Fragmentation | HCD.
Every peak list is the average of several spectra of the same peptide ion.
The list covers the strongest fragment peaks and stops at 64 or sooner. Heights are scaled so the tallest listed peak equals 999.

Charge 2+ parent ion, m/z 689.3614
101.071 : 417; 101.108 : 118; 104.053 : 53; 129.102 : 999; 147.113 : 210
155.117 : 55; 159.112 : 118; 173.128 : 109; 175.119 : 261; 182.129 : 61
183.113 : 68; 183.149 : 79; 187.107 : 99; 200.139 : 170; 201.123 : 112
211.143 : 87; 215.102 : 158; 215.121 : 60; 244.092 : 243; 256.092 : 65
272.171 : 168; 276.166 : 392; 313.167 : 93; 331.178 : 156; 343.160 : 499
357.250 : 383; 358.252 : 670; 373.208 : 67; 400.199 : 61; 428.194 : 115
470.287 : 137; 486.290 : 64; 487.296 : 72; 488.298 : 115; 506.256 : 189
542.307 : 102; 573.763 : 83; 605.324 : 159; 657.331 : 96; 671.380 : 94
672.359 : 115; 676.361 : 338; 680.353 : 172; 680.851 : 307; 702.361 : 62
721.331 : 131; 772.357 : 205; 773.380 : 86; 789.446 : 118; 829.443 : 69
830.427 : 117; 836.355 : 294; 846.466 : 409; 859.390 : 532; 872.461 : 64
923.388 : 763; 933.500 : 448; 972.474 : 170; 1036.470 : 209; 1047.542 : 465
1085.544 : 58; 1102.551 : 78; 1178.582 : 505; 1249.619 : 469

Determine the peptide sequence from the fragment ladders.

With m/z 689.3614 and charge 2+, the precursor has a neutral mass of 1376.708 Da.

y ions, from the C-terminus, starting at water plus a proton (19.018):
y1 175.119: +156.101 = R
y2 276.166: +101.047 = T
y4 506.256: +230.090 = perhaps E + T, or M + V (order unknown)
y5 605.324: +99.068 = V
y6 676.361: +71.037 = A
y7 789.446: +113.085 = L/I
y8 846.466: +57.020 = G
y9 933.500: +87.034 = S
y10 1047.542: +114.042 = N
y11 1178.582: +131.040 = M
y12 1249.619: +71.037 = A
Last y ion to MH+: 128.10 = K

The b series goes from the N-terminus, and its starting value is a proton (1.007):
b2 200.139: +199.132 = perhaps A + K (order unknown)
b3 331.178: +131.039 = M
b ion 702.361: +371.183 = residues left unassigned
b ion 872.461: +170.100 = perhaps A + V, or G + L/I (order unknown)
b ion 1102.551: +230.090 = perhaps E + T, or M + V (order unknown)
The whole peptide (MH+ - H2O) lies 257.15 above the last b ion, matching perhaps E + K, or R + T (order unknown)

Together the steps give KAMNSGLAV[gap 230.090]TR, with each open stretch written as its mass. L is written for L/I.

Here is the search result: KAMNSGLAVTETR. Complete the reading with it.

- TE: calculated 230.090, observed 230.090
Calculated mass 1376.708 Da; observed 1376.708 Da.

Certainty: almost certain, 99%
What each peak is: 175.119 y1 | 276.166 y2 | 506.256 y4 | 605.324 y5 | 676.361 y6 | 789.446 y7 | 846.466 y8 | 933.500 y9 | 1047.542 y10 | 1178.582 y11 | 1249.619 y12 | 200.139 b2 | 331.178 b3 | 702.361 b7 | 872.461 b9 | 1102.551 b11 | 829.443 y8-NH3 | 182.129 b2-H2O | 183.113 b2-NH3 | 313.167 b3-H2O | 428.194 b4-NH3 | 101.108 a1 | 680.353 parent-H2O++ | 680.851 parent-NH3++ | 173.128 VT-CO internal | 201.123 VT internal | 104.053 Imm-M